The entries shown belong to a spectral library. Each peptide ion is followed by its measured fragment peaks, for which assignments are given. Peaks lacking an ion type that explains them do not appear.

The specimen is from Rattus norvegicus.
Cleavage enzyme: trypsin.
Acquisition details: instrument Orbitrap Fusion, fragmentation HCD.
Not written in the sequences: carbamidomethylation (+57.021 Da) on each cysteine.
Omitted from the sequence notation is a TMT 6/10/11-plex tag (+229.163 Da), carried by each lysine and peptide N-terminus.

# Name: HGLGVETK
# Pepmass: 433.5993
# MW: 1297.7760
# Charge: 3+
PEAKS
184.118=328 = b1 2+
212.629=138 = b2 2+
230.161=27 = y2-H2O 2+
230.170=700 = tag ion
239.166=39 = y2 2+
269.171=77 = b3 2+
288.677=28 = b4-H2O 2+
297.682=317 = b4 2+
339.235=112 = a1
344.213=40 = y4-H2O 2+
359.250=21 = y1-NH3
367.230=348 = b1
376.276=765 = y1
396.256=40 = a2
424.251=934 = b2
459.313=37 = y2-H2O
477.324=736 = y2
509.341=263 = a3
537.336=471 = b3
566.362=61 = a4
588.356=273 = y3-H2O
594.357=999 = b4
606.367=511 = y3
665.431=114 = a5
693.425=64 = b5
705.435=28 = y4
744.446=23 = y5-H2O
762.457=57 = y5
$$$$
Assignment confidence: 99%